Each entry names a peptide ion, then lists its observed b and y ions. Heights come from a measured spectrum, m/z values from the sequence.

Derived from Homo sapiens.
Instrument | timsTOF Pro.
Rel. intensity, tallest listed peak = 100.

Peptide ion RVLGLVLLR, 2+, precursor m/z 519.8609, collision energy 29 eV
mz 288.203 abund 36 "y2+"
mz 426.282 abund 38 "b4+"
mz 500.355 abund 11 "y4+"
mz 539.366 abund 97 "b5+"
mz 613.440 abund 55 "y5+"
mz 638.435 abund 99 "b6+"
mz 670.461 abund 57 "y6+"
mz 751.519 abund 100 "b7+"
mz 783.545 abund 56 "y7+"
mz 864.603 abund 86 "b8+"
mz 882.614 abund 47 "y8+"

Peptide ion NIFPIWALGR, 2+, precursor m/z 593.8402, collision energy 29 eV
mz 345.224 abund 78 "y3+"
mz 375.203 abund 69 "b3+"
mz 602.341 abund 92 "y5+"
mz 715.425 abund 68 "y6+"
mz 771.419 abund 77 "b6+"
mz 812.478 abund 62 "y7+"
mz 959.546 abund 100 "y8+"

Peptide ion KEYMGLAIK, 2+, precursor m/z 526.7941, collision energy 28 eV
mz 260.197 abund 46 "y2+"
mz 331.234 abund 46 "y3+"
mz 444.318 abund 9 "y4+"
mz 609.270 abund 55 "b5+"
mz 632.380 abund 19 "y6+"
mz 793.391 abund 9 "b7+"
mz 795.443 abund 64 "y7+"
mz 906.475 abund 100 "b8+"
mz 924.486 abund 23 "y8+"

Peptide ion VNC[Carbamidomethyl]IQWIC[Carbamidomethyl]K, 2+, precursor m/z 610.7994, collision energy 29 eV
mz 374.149 abund 53 "b3+"
mz 420.228 abund 100 "y3+"
mz 606.307 abund 53 "y4+"
mz 734.365 abund 84 "y5+"
mz 847.449 abund 73 "y6+"
mz 1007.480 abund 43 "y7+"
mz 1121.523 abund 84 "y8+"

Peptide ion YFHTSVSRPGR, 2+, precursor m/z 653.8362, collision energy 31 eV
mz 448.198 abund 20 "b3+"
mz 572.326 abund 100 "y5+"
mz 735.346 abund 98 "b6+"
mz 758.427 abund 100 "y7+"
mz 859.474 abund 96 "y8+"
mz 978.479 abund 20 "b8+"

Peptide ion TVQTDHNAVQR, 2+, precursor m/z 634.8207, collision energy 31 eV
mz 201.123 abund 43 "b2+"
mz 303.178 abund 100 "y2+"
mz 329.182 abund 53 "b3+"
mz 402.246 abund 55 "y3+"
mz 430.230 abund 34 "b4+"
mz 473.283 abund 19 "y4+"
mz 587.326 abund 46 "y5+"
mz 724.385 abund 22 "y6+"
mz 839.412 abund 49 "y7+"
mz 940.460 abund 27 "y8+"
mz 966.464 abund 9 "b9+"
mz 1068.518 abund 26 "y9+"
mz 1094.522 abund 52 "b10+"

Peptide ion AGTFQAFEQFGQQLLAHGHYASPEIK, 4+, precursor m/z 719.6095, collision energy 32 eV
mz 260.197 abund 25 "y2+"
mz 377.182 abund 42 "b4+"
mz 472.745 abund 81 "y8++"
mz 486.292 abund 59 "y4+"
mz 505.241 abund 47 "b5+"
mz 569.786 abund 59 "y10++"
mz 573.324 abund 39 "y5+"
mz 576.278 abund 47 "b6+"
mz 605.304 abund 52 "y11++"
mz 661.846 abund 100 "y12++"
mz 718.388 abund 58 "y13++"
mz 723.346 abund 52 "b7+"
mz 782.418 abund 94 "y14++"
mz 807.425 abund 20 "y7+"
mz 846.447 abund 81 "y15++"
mz 852.389 abund 26 "b8+"
mz 874.958 abund 41 "y16++"
mz 944.484 abund 53 "y8+"
mz 948.492 abund 82 "y17++"
mz 980.447 abund 77 "b9+"
mz 1001.505 abund 68 "y9+"
mz 1012.521 abund 12 "y18++"
mz 1035.003 abund 47 "b19++"
mz 1077.042 abund 71 "y19++"
mz 1138.564 abund 47 "y10+"
mz 1150.577 abund 29 "y20++"
mz 1209.601 abund 10 "y11+"
mz 1691.886 abund 35 "y15+"

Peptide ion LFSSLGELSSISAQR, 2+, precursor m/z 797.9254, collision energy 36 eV
mz 261.160 abund 8 "b2+"
mz 348.192 abund 42 "b3+"
mz 374.215 abund 66 "y3+"
mz 435.224 abund 50 "b4+"
mz 461.247 abund 63 "y4+"
mz 548.308 abund 32 "b5+"
mz 574.331 abund 48 "y5+"
mz 605.329 abund 100 "b6+"
mz 661.363 abund 18 "y6+"
mz 734.372 abund 34 "b7+"
mz 748.395 abund 49 "y7+"
mz 861.479 abund 57 "y8+"
mz 934.488 abund 61 "b9+"
mz 990.521 abund 42 "y9+"
mz 1047.543 abund 48 "y10+"
mz 1134.604 abund 34 "b11+"
mz 1160.627 abund 20 "y11+"
mz 1221.636 abund 18 "b12+"
mz 1247.659 abund 24 "y12+"
mz 1334.691 abund 45 "y13+"